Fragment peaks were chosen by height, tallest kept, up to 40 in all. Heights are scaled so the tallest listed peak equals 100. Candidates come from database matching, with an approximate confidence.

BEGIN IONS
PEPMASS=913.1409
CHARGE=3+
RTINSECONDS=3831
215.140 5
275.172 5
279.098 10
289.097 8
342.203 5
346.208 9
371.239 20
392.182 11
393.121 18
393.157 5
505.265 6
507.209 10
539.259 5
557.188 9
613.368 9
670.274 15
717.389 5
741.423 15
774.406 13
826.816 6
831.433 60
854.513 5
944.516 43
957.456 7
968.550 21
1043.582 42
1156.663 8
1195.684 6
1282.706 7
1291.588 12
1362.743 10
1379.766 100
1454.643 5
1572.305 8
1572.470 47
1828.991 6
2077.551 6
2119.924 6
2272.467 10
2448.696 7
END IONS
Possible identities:
  LTSDAQNNIC[Carbamidomethyl]QLPSNLNIQLEPVR	high
Molecular formula: C115H193N35O40S | Calculated mass: 2736.3865 Da | Bond coverage: 10 of 23 | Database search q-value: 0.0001
Annotation:
215.140  b2+
371.239  y3+
613.368  y5+
741.423  y6+
854.513  y7+
957.456  b9+
968.550  y8+
1195.684  y10+
1282.706  y11+
1362.743  y12-NH3+
1379.766  y12+

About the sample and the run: The material is from Schistosoma mansoni. Proteins were proteolysed with trypsin.